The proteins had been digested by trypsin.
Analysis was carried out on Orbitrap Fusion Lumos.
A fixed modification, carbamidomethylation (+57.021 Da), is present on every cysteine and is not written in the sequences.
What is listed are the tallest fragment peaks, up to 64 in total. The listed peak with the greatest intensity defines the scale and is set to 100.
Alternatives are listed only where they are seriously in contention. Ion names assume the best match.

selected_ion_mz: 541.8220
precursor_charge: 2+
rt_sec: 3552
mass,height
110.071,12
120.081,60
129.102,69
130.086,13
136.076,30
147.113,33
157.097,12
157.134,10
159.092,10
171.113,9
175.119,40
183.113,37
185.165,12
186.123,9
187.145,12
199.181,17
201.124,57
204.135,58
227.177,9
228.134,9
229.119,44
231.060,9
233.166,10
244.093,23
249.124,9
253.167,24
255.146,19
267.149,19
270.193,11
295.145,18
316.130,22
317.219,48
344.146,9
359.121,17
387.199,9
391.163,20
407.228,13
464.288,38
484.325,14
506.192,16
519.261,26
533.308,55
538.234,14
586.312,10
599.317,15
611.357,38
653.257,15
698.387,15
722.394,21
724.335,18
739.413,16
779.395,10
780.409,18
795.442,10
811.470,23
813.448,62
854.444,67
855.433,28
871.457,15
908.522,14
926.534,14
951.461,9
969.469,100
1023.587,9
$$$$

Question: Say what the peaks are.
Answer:
y1 175.119
b2-NH3 253.167
y2-NH3 255.146
b2 270.193
y7^2 407.228
y4 484.325
parent-NH3^2 533.308
b5 599.317
b6 698.387
y7-H2O 795.442
b7 811.470
y7 813.448
b8 908.522
y8 926.534

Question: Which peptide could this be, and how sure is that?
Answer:
1) RLAEEVLPR (confidence 98%)

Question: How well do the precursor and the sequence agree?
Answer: We calculate m/z 541.8195, so the error is +4.7 ppm.

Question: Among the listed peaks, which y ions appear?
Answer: y1, y4, y7 and y8.

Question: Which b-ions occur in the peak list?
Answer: b2, b5, b6, b7 and b8.

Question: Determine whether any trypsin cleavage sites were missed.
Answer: Yes, 1: after R1.